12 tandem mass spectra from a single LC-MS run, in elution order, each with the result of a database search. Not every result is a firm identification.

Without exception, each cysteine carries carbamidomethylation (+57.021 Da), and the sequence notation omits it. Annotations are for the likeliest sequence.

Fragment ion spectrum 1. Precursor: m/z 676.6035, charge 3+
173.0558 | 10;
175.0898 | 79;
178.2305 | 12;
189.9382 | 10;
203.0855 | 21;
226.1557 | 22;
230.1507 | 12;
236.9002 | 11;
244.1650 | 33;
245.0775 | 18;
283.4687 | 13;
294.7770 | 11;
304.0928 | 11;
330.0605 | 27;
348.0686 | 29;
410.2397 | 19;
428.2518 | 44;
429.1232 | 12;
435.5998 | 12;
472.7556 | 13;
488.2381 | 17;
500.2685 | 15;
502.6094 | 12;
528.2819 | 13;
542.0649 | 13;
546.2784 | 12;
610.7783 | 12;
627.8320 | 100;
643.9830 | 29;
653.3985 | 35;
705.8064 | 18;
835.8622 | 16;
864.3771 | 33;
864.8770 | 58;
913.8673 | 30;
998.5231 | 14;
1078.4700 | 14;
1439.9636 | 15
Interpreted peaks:
244.17,y2 +PK
428.25,y4 +PS
653.40,y6 +PK
998.52,y11
203.09,b2 +AM
226.16,y2-H2O
410.24,y4-H2O
835.86,y17-H3PO4++
864.38,y18-H3PO4++
175.09,a2
864.88,y18-H3PO4++ iso1
Possible peptides:
1. AMGDEDS(ph)DESGGGSPKPSPK 50%
2. AMGDEDSDESGGGS(ph)PKPSPK 35%
3. AMGDEDSDES(ph)GGGSPKPSPK 5%
The doubt is over which residue is modified.
Taxon: Mus musculus

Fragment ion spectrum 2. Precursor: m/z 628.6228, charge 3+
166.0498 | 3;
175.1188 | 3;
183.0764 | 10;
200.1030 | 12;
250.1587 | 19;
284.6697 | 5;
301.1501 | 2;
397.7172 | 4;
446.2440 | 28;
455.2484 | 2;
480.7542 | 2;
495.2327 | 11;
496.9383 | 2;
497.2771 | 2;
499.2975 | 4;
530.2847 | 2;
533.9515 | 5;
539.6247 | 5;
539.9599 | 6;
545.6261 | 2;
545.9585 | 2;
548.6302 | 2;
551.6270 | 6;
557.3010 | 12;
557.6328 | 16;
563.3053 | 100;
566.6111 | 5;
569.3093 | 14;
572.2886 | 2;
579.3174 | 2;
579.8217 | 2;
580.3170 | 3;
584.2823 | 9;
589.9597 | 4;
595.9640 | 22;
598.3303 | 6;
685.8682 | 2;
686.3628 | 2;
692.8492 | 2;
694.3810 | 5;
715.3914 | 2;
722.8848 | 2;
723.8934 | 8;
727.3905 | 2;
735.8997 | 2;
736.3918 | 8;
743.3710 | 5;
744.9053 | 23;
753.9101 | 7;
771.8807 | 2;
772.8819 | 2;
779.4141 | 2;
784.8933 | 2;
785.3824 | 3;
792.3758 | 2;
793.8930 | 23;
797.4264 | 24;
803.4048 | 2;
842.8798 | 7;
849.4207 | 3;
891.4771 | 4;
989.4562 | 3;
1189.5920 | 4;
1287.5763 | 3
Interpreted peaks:
175.12,y1 +R
250.16,y4++ +PRA
989.46,y8
495.23,y8++
842.88,y14++
200.10,b2 +AQ
301.15,b3 +T
284.67,y5-H3PO4++
397.72,y7-H3PO4++
891.48,y8-H3PO4
446.24,y8-H3PO4++
692.85,y12-H3PO4++
743.37,y13-H3PO4++
793.89,y14-H3PO4++
183.08,b2-NH3
797.43,b8-H3PO4
1287.58,b12-H3PO4
595.96,parent-H3PO4+++
Possible peptides:
1. AQTTARVS(ph)PPES(ph)PRAR 98%
Mods: phosphorylation on S8 and phosphorylation on S12; Formula: C71H124N26O30P2; Monoisotopic mass: 1882.8452 Da; Share of listed intensity explained: 38%

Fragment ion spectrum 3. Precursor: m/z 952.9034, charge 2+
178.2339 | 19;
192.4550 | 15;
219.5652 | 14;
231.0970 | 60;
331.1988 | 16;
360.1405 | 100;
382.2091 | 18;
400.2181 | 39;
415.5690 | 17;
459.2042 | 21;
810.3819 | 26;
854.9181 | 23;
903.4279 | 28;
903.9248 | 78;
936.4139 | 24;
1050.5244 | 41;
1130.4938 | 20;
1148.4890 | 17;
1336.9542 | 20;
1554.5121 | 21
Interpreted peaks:
331.20,y3 +PSK
810.38,y7
231.10,b2 +TE
360.14,b3 +E
459.20,b4 +V
400.22,y4-H3PO4
936.41,y9-H3PO4
1148.49,y11-H3PO4
903.92,parent-H3PO4++
Possible peptides:
1. TEEVLSPDGS(ph)PSKS(ph)PSK 90%
Mods: phosphorylation on S10 and phosphorylation on S14; Formula: C73H123N19O36P2; Monoisotopic mass: 1903.7853 Da; Share of listed intensity explained: 62%; Taxon: Mus musculus

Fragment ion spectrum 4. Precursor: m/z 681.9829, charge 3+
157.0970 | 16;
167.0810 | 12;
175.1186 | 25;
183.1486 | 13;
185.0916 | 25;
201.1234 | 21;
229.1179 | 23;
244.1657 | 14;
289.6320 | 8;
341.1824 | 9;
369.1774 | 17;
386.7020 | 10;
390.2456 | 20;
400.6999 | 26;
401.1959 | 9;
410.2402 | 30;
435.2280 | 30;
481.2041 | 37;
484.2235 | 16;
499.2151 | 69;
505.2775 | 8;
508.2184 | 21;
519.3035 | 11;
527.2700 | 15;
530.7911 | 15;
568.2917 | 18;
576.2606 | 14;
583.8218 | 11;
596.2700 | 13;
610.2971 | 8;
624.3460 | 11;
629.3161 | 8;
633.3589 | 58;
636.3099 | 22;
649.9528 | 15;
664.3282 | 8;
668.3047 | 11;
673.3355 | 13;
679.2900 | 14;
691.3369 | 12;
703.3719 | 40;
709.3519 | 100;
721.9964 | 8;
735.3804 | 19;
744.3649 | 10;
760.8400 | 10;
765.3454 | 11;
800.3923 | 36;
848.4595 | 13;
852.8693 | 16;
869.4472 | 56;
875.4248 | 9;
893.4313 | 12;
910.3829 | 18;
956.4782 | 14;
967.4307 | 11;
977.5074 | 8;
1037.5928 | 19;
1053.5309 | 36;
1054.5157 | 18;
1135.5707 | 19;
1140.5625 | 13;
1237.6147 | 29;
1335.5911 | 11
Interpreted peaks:
481.20,y9++
185.09,b2 +SP
369.18,b4 +PS
1140.56,b12
167.08,b2-H2O
157.10,a2
341.18,a4
Possible peptides:
1. SPPSGSQSLLEGIMT(ph)ASSSK 25%
2. SPPSGSQSLLEGIMTASSS(ph)K 10%
3. SPPSGSQSLLEGIMTAS(ph)SSK 10%
4. SPPSGSQSLLEGIMTASS(ph)SK 10%
The doubt is over which residue is modified.

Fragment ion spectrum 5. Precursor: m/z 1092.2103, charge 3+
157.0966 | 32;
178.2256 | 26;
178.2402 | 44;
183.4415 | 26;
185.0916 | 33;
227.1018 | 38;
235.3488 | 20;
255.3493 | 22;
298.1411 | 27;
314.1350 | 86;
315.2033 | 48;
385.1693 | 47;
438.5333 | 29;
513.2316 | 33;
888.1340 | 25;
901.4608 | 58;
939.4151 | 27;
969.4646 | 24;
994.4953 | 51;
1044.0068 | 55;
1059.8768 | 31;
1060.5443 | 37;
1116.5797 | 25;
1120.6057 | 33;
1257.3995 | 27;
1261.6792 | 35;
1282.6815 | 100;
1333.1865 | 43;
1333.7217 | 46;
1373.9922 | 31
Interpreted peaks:
315.20,y3 +PAK
185.09,b2 +SP
314.14,b3 +E
385.17,b4 +A
513.23,b5 +Q
1333.19,b24++
157.10,a2
298.14,int PEA
Possible peptides:
1. SPEAQTPVQEEAKHPTDIRPPEQVKS(ph)PAK 45%
2. SPEAQT(ph)PVQEEAKHPTDIRPPEQVKSPAK 10%
3. SPEAQTPVQEEAKHPT(ph)DIRPPEQVKSPAK 5%
The doubt is over which residue is modified.

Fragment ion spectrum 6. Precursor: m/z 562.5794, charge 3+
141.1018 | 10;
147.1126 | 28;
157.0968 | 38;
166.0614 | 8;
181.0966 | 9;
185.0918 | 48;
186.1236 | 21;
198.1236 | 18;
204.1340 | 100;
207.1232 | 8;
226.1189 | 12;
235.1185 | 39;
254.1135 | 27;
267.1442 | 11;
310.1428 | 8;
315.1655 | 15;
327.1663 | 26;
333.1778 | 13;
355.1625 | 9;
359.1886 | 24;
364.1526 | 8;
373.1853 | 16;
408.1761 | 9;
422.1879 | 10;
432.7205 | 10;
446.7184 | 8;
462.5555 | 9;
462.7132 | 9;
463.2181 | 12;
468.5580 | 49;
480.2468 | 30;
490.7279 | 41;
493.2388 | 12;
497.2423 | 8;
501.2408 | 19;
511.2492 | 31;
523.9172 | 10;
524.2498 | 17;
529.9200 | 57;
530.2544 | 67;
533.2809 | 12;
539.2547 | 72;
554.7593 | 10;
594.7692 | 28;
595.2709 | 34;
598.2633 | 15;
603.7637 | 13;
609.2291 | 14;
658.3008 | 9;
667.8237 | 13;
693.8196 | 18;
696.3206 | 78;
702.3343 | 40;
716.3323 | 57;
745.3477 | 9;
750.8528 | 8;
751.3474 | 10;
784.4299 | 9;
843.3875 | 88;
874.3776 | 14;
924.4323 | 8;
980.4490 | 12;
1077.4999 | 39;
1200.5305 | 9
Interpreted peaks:
147.11,y1 +K
204.13,y2 +G
333.18,y3 +E
480.25,y4 +F
595.27,y5 +D
696.32,y6 +T
843.39,y7 +F
980.45,y8 +H
490.73,y8++
1077.50,y9 +P
539.25,y9++
667.82,y11++ +KE
185.09,b2 +SP
609.23,b5 +S(ph)KE
186.12,y2-H2O
315.17,y3-H2O
463.22,y4-NH3
530.25,y9-H2O++
594.77,y10-H2O++
702.33,y12-H3PO4++
750.85,y13-H3PO4++
254.11,b3-H3PO4
511.25,b5-H3PO4
373.19,b7-H3PO4++
446.72,b8-H3PO4++
497.24,b9-H3PO4++
554.76,b10-H3PO4++
157.10,a2
529.92,parent-H3PO4+++
207.12,int PH-CO
235.12,int PH
364.15,int FTD
598.26,int PHFTD
Possible peptides:
1. SPS(ph)KEPHFTDFEGK 95%
Mods: phosphorylation on S3; Formula: C72H105N18O27P; Monoisotopic mass: 1684.7134 Da; Share of listed intensity explained: 70%; Taxon: Mus musculus

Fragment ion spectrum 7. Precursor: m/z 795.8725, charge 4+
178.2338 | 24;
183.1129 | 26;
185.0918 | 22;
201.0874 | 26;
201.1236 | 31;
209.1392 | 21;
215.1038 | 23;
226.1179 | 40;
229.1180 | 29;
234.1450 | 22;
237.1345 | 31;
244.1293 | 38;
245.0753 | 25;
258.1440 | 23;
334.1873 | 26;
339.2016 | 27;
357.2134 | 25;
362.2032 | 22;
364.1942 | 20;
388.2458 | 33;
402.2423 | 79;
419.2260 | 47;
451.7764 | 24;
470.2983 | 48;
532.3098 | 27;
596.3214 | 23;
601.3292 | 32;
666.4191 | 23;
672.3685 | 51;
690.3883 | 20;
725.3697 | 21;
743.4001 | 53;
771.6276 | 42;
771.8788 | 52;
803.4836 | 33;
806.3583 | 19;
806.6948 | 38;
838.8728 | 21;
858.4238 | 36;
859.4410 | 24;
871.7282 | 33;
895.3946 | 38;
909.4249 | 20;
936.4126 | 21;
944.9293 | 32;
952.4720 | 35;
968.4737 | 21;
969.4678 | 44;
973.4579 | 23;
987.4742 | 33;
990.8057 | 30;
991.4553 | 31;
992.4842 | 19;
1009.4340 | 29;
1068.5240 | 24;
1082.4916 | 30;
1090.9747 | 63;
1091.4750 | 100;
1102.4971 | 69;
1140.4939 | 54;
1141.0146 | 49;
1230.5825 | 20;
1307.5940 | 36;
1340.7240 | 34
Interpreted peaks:
362.20,y3 +SQK
419.23,y4 +G
532.31,y5 +L
229.12,b2 +LD
357.21,b3 +K
470.30,b4 +L
666.42,b6 +PV
803.48,b7 +H
402.24,b7++
451.78,b8++ +V
258.14,y2-NH3
601.33,y6-H3PO4
672.37,y7-H3PO4
743.40,y8-H3PO4
987.47,y10-H3PO4
1102.50,y11-H3PO4
895.39,y17-H3PO4++
944.93,y18-H3PO4++
1090.97,y20-H3PO4++
339.20,b3-H2O
201.12,a2
201.09,int EA
209.14,int VH-CO
215.10,int VD
237.13,int VH
244.13,int DK
245.08,int DE
334.19,int PVH
596.32,int PVHVY
1091.48,y20-H3PO4++ iso1
Possible peptides:
1. LDKLPVHVYEVDEEADKDEDAAS(ph)LGSQK 99%
Mods: phosphorylation on S23; Formula: C133H211N34O54P; Monoisotopic mass: 3179.4547 Da; Share of listed intensity explained: 52%; Taxon: Mus musculus

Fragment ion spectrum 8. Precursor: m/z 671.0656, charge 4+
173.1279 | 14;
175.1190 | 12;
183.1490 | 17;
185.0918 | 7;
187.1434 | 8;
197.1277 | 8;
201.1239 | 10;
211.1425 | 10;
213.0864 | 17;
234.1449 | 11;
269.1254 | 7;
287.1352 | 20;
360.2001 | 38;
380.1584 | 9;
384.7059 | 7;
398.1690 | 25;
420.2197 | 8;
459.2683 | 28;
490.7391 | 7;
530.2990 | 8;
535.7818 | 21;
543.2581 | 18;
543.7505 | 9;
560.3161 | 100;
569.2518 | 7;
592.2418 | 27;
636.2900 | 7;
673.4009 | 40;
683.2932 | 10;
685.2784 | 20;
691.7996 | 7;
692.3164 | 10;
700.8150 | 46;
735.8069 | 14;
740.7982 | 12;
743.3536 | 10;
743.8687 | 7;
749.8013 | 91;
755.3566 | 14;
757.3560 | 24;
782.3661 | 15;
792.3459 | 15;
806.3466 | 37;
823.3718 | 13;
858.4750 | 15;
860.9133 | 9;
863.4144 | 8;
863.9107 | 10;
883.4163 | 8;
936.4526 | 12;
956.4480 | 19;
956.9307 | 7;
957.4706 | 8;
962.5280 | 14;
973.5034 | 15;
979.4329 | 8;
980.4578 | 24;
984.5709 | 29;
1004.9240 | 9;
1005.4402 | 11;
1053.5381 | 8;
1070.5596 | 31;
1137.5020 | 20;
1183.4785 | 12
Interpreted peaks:
175.12,y1 +R
360.20,y3 +GQ
459.27,y4 +V
560.32,y5 +T
673.40,y6 +I
858.48,y8 +GQ
973.50,y9 +D
1070.56,y10 +P
535.78,y10++
1183.48,b10
592.24,b10++
685.28,b11++ +W
749.80,b12++ +E
806.35,b13++ +I
1004.92,b17++
1053.54,y10-NH3
197.13,b2-H3PO4
384.71,b7-H3PO4++
543.26,b10-H3PO4++
636.29,b11-H3PO4++
700.82,b12-H3PO4++
740.80,b12-H2O++
757.36,b13-H3PO4++
173.13,int TV-CO
183.15,int IP-CO
185.09,int PD-CO
201.12,int TV
211.14,int IP
213.09,int PD
398.17,int PDGQ
Possible peptides:
1. T(ph)LGRRDSSDDWEIPDGQITVGQR 45%
2. TLGRRDS(ph)SDDWEIPDGQITVGQR 40%
3. TLGRRDSS(ph)DDWEIPDGQITVGQR 15%
The doubt is over which residue is modified.
Taxon: Mus musculus

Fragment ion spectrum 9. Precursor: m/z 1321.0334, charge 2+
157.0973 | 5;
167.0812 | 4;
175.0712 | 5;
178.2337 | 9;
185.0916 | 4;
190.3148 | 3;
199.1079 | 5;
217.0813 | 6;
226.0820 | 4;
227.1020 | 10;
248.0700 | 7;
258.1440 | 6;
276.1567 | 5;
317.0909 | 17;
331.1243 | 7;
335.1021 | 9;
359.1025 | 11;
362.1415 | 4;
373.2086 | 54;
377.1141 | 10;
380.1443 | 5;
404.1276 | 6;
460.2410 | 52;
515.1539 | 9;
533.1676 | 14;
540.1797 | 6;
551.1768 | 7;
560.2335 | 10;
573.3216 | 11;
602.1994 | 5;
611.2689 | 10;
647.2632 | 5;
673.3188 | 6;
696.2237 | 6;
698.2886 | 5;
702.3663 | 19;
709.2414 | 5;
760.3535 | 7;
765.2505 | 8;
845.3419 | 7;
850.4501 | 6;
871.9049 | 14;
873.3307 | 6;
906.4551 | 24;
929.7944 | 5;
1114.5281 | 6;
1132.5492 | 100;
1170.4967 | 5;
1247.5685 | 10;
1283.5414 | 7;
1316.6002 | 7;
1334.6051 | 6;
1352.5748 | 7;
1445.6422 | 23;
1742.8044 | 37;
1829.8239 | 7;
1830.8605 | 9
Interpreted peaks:
276.16,y2 +EK
373.21,y3 +P
460.24,y4 +S
573.32,y5 +I
702.37,y6 +E
906.46,y8 +GF
1132.55,y10 +PE
1247.57,y11 +D
175.07,b2 +SS
335.10,b3 +C
551.18,b5 +SE
258.14,y2-H2O
1316.60,y12-H3PO4
1445.64,y13-H3PO4
1742.80,y16-H3PO4
871.90,y16-H3PO4++
1829.82,y17-H3PO4
317.09,b3-H2O
404.13,b4-H2O
533.17,b5-H2O
696.22,b6-H2O
157.10,int SP-CO
167.08,int SP-H2O
185.09,int SP
199.11,int PE-CO
217.08,int SE
227.10,int PE
248.07,int SC
359.10,int CSE-H2O
377.11,int CSE
380.14,int SEY
540.18,int CSEY
560.23,int PEGFE
673.32,int PEGFEI
709.24,int PSIES(ph)D
Possible peptides:
1. SSCSEYSPSIES(ph)DPEGFEISPEK 95%
Mods: phosphorylation on S12; Formula: C108H162N25O48PS; Monoisotopic mass: 2640.0462 Da; Share of listed intensity explained: 79%; Taxon: Mus musculus

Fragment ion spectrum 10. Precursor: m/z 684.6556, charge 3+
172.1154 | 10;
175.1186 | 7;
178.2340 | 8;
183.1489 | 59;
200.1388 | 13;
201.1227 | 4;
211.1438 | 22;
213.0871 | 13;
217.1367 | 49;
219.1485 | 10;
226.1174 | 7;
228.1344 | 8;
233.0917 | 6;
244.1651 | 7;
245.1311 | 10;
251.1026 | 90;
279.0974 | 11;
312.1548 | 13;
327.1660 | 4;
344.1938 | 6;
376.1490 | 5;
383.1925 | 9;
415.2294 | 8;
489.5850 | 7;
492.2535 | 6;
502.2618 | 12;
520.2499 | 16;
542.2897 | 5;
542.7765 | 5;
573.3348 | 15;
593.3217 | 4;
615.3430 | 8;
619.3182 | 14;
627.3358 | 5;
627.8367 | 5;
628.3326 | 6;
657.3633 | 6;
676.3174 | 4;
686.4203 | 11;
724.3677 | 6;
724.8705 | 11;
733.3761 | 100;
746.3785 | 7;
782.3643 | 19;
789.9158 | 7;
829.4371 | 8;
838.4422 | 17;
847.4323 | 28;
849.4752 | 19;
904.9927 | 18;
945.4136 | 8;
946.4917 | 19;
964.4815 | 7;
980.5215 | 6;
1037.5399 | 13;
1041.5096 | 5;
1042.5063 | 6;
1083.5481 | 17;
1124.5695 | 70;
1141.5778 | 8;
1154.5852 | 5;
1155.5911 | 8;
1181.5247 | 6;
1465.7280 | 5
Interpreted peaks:
945.41,y8
1181.52,y10 +HV
676.32,y12++ +VA
782.36,y14++ +PD
279.10,b2 +DY
376.15,b3 +P
344.19,y3-H3PO4
415.23,y4-H3PO4
502.26,y5-H3PO4
615.34,y6-H3PO4
746.38,y7-H3PO4
847.43,y8-H3PO4
946.49,y9-H3PO4
1083.55,y10-H3PO4
542.29,y10-H3PO4++
1154.59,y11-H3PO4
627.34,y12-H3PO4++
1465.73,y14-H3PO4
733.38,y14-H3PO4++
789.92,y15-H3PO4++
838.44,y16-H3PO4++
251.10,a2
183.15,int PL-CO
201.12,int VT
211.14,int PL
213.09,int PD
217.14,int ML-CO
245.13,int ML
312.15,int PDV
383.19,int PDVA
520.25,int PDVAH
619.32,int PDVAHV
627.84,y12-H3PO4++ iso1
628.33,y12-H3PO4++ iso2
Possible peptides:
1. DYPLPDVAHVTMLSAS(ph)QK 90%
2. DYPLPDVAHVTMLS(ph)ASQK 5%
The doubt is over which residue is modified.
Mods: phosphorylation on S16; Formula: C87H139N22O31PS; Monoisotopic mass: 2050.9435 Da; Share of listed intensity explained: 66%; Taxon: Mus musculus

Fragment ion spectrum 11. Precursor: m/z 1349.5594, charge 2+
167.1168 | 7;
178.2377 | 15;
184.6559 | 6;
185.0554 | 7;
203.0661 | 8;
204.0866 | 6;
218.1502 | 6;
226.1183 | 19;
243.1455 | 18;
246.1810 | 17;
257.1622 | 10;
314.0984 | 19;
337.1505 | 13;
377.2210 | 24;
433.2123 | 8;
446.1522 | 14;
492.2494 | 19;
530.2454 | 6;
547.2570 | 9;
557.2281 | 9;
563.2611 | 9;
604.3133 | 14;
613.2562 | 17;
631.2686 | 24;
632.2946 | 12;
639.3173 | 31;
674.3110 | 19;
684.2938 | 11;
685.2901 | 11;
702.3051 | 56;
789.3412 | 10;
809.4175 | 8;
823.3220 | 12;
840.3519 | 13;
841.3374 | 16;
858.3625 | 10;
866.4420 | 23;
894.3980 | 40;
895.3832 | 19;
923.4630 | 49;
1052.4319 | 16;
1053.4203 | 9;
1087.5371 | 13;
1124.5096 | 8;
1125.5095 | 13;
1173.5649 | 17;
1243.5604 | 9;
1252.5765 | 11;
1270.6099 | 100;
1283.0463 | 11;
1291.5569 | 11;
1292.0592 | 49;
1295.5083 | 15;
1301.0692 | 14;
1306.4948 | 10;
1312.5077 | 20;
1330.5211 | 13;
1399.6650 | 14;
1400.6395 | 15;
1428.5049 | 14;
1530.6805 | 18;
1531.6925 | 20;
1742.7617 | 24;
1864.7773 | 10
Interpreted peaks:
246.18,y2 +VK
377.22,y3 +M
492.25,y4 +D
639.32,y5 +F
809.42,y7 +GL
866.44,y8 +G
923.46,y9 +G
1173.56,y11 +SY
1270.61,y12 +P
1399.67,y13 +E
1530.68,y14 +M
1742.76,y16 +PD
1292.06,y24++
203.07,b2 +DS
446.15,b4 +EN
631.27,b6 +KG
702.31,b7 +A
789.34,b8 +S
1428.50,b13
1283.05,y24-H2O++
185.06,b2-H2O
314.10,b3-H2O
557.23,b5-NH3
613.26,b6-H2O
684.29,b7-H2O
858.36,b9-H3PO4
1330.52,b13-H3PO4
674.31,a7
243.15,int NK
257.16,int KGA
1531.69,y14 iso1
Possible peptides:
1. DSENKGASS(ph)PDMEPSYGGGLFDMVK 98%
Mods: phosphorylation on S9; Formula: C110H169N28O45PS2; Monoisotopic mass: 2697.0976 Da; Share of listed intensity explained: 62%; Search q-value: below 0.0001; Taxon: Mus musculus

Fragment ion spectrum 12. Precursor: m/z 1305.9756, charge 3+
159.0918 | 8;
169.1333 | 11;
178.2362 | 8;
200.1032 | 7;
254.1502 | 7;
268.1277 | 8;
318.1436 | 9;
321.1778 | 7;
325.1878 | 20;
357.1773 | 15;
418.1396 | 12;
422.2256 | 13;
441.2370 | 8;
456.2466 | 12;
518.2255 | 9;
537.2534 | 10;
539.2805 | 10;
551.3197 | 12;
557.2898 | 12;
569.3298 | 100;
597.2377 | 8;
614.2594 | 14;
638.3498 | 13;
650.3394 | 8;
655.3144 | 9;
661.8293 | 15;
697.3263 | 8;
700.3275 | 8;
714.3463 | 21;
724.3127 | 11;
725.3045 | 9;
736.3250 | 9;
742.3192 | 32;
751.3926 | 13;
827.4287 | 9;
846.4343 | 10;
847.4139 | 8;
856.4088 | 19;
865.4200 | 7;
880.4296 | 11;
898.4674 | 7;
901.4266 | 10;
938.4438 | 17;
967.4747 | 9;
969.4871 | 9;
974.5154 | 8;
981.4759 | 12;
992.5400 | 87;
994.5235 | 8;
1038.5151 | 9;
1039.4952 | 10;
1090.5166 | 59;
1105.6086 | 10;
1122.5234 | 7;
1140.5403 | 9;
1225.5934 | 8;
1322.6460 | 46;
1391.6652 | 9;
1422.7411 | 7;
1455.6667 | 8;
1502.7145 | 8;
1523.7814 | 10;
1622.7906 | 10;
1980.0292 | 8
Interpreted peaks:
569.33,y5
736.33,y6 +S(ph)
1090.52,y10
418.14,b3 +QCE
614.26,b5 +PV
742.32,b6 +Q
938.44,b8 +PV
1039.50,b9 +T
1140.54,b10 +T
1455.67,b12 +WE
551.32,y5-H2O
638.35,y6-H3PO4
992.54,y10-H3PO4
537.25,y10-NH3++
1105.61,y11-H3PO4
1422.74,y14-H3PO4
1502.71,y14-H2O
1523.78,y15-H3PO4
981.48,y19-H2O++
597.24,b5-NH3
724.31,b6-H2O
725.30,b6-NH3
1122.52,b10-H2O
325.19,int PVQ
357.18,int PSTA
441.24,int ETLP
456.25,int PSTAV
518.23,int TTWE
557.29,int PSTAVT
714.35,int PVTTWE
159.09,imm W
Possible peptides:
1. QCEPVQPVTTWEIASLPSTAVTSETLPGSLS(ph)PPVEK 90%
Mods: phosphorylation on S31; Formula: C169H272N41O61PS; Monoisotopic mass: 3914.8901 Da; Share of listed intensity explained: 63%; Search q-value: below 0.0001; Taxon: Mus musculus

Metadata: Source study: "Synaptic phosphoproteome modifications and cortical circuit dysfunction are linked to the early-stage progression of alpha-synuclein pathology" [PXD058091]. Source organism: Mus musculus. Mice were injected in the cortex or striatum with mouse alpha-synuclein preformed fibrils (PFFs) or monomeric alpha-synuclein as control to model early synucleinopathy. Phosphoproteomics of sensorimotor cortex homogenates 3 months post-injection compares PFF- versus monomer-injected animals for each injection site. Sample conditions: strain: C57; material: sensorimotor cortex homogenate; treatment: alpha-synuclein preformed fibrils; time: 3 months post-injection; extract: phosphopeptide enrichment (PolyMAC). Peptides were generated by digestion with trypsin. Instrument: Orbitrap Fusion Lumos; fragmentation: HCD.